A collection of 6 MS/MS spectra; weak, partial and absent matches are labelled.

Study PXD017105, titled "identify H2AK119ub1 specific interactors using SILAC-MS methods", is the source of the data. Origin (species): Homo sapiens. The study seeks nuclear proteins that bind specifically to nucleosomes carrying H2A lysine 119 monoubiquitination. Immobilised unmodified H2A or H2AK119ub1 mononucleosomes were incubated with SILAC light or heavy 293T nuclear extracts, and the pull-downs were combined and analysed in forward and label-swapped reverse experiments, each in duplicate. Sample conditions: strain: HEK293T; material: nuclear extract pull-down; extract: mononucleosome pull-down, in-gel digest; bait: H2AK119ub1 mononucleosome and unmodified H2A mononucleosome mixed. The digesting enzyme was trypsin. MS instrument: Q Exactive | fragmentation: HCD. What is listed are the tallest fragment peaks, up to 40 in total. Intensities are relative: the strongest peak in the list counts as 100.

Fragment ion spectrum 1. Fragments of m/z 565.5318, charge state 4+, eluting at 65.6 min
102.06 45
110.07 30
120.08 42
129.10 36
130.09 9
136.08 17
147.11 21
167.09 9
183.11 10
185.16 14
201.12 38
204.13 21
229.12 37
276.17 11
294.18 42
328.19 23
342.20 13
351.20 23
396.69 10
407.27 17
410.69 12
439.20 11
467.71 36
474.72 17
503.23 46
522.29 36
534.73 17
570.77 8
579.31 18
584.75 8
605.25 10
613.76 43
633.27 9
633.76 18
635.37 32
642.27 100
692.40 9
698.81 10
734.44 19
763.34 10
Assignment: NTHATTH[Carbamidomethyl]NAYDLEVIDIFK
P(correct): 0.30
Not ruled out: NTH[Carbamidomethyl]ATTHNAYDLEVIDIFK, 0.30; [Carbamidomethyl]-NTHATTHNAYDLEVIDIFK, 0.15
The peaks do not settle the modification site.
Fragment assignments (best match): 147.11 -> y1, 294.18 -> y2, 407.27 -> y3, 204.13 -> y3 2+, 522.29 -> y4, 635.37 -> y5, 734.44 -> y6, 410.69 -> b7 2+, 467.71 -> b8 2+, 503.23 -> b9 2+, 642.27 -> b11 2+, 698.81 -> b12 2+, 763.34 -> b13 2+, 129.10 -> y1-H2O, 130.09 -> y1-NH3, 276.17 -> y2-H2O, 633.27 -> b11-H2O 2+, 633.76 -> b11-NH3 2+, 201.12 -> DL-CO internal, 229.12 -> DL internal, 328.19 -> VID internal, 342.20 -> LEV internal, 102.06 -> imm(E), 110.07 -> imm(H), 120.08 -> imm(F), 136.08 -> imm(Y)

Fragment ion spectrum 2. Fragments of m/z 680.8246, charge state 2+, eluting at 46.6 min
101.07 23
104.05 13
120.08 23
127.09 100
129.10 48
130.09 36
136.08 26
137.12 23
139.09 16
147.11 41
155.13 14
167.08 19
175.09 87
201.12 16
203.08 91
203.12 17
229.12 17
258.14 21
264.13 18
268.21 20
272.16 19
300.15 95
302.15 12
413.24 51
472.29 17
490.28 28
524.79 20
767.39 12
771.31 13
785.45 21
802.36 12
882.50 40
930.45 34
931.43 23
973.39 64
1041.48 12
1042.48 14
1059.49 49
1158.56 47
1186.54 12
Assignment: AMVEYEIDLQK + a sodium ion in place of a proton (+21.982 Da) (site open)
P(correct): 0.90
Fragment assignments: 147.11 -> y1, 767.39 -> y6, 930.45 -> y7, 1059.49 -> y8, 1158.56 -> y9, 203.08 -> b2, 302.15 -> b3, 973.39 -> b8, 129.10 -> y1-H2O, 130.09 -> y1-NH3, 258.14 -> y2-NH3, 1041.48 -> y8-H2O, 175.09 -> a2, 201.12 -> VE-CO internal, 229.12 -> VE internal, 101.07 -> imm(Q), 104.05 -> imm(M), 136.08 -> imm(Y), 1042.48 -> y8-H2O isotope

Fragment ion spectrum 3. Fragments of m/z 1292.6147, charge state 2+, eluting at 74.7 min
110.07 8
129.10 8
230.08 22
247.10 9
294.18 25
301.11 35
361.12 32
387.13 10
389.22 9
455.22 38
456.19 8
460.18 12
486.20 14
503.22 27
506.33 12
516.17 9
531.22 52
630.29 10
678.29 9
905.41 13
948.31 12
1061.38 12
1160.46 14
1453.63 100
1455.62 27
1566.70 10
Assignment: [Carbamidomethyl]-VADGMVFGALLPC[Carbamidomethyl]EEC[Carbamidomethyl]SGQLVFK
P(correct): 0.30
Not ruled out: VAD[Carbamidomethyl]GMVFGALLPC[Carbamidomethyl]EEC[Carbamidomethyl]SGQLVFK, 0.05
The peaks do not settle the modification site.
Fragment assignments (best match): 294.18 -> y2, 506.33 -> y4, 1453.63 -> y12, 1566.70 -> y13, 531.22 -> b5, 630.29 -> b6, 905.41 -> b9, 129.10 -> a1, 503.22 -> a5, 387.13 -> PC[Carbamidomethyl]E internal, 389.22 -> FGAL internal, 516.17 -> PC[Carbamidomethyl]EE internal

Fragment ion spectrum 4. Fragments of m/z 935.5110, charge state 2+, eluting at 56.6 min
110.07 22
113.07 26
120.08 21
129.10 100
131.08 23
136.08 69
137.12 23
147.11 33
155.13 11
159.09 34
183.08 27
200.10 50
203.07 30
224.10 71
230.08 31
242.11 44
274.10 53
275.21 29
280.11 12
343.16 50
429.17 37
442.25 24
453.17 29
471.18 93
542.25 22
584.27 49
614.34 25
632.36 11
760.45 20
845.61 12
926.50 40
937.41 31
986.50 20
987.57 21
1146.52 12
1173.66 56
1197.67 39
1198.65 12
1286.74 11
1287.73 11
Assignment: [Acetyl]-AQNDLIWNIKDELKK
P(correct): 0.55
Fragment assignments: 147.11 -> y1, 275.21 -> y2, 632.36 -> y5, 760.45 -> y6, 1173.66 -> y9, 1286.74 -> y10, 242.11 -> b2, 471.18 -> b4, 584.27 -> b5, 129.10 -> y1-H2O, 614.34 -> y5-H2O, 224.10 -> b2-H2O, 453.17 -> b4-H2O, 926.50 -> parent-H2O 2+, 230.08 -> ND internal, 343.16 -> NDL internal, 159.09 -> imm(W)

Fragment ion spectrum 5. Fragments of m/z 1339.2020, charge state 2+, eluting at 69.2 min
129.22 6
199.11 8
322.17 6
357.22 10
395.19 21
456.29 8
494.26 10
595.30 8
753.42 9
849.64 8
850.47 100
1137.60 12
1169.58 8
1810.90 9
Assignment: EPLPPIQQHIWNM[Oxidation]LNPPAEVTTK[Label:13C(6)15N(2)]
P(correct): 0.40
Not ruled out: EPLPPIQQHIW[Oxidation]NMLNPPAEVTTK[Label:13C(6)15N(2)], 0.15
The peaks do not settle the modification site.
Fragment assignments (best match): 357.22 -> y3, 456.29 -> y4, 753.42 -> y7, 850.47 -> y8, 322.17 -> b3-H2O, 1810.90 -> b15-NH3, 199.11 -> a2, 395.19 -> PPAE internal, 494.26 -> PPAEV internal

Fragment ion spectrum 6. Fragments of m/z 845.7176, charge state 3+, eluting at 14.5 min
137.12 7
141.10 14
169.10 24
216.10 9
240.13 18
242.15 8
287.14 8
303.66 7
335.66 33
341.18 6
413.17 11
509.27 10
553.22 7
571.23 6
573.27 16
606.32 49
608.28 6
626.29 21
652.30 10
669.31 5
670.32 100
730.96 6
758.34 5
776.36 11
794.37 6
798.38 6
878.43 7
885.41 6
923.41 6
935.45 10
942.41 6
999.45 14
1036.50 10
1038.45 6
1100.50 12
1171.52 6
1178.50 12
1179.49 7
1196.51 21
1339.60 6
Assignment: K[Label:13C(6)15N(2)]SEDGTPAEDGTPAATGGSQPPSM[Oxidation]GR[Label:13C(6)15N(4)]
P(correct): 0.95
Monoisotopic mass: 2534.1310 Da
Order not fixed by the main ion series: K1-T6, P7-A8, G11-T12, P13-A14, P22-M24, G25-R26
Fragment assignments: 242.15 -> y2, 573.27 -> y5, 287.14 -> y5 2+, 670.32 -> y6, 335.66 -> y6 2+, 798.38 -> y7, 885.41 -> y8, 999.45 -> y10, 1100.50 -> y11, 1171.52 -> y12, 626.29 -> b6, 794.37 -> b8, 923.41 -> b9, 1038.45 -> b10, 1196.51 -> b12, 509.27 -> y5-CH4SO, 606.32 -> y6-CH4SO, 303.66 -> y6-CH4SO 2+, 878.43 -> y9-CH4SO, 935.45 -> y10-CH4SO, 1036.50 -> y11-CH4SO, 608.28 -> b6-H2O, 776.36 -> b8-H2O, 1178.50 -> b12-H2O, 1179.49 -> b12-NH3, 141.10 -> PA-CO internal, 169.10 -> PA internal, 216.10 -> SQ internal, 240.13 -> PAA internal, 341.18 -> TPAA internal, 571.23 -> PAEDGT internal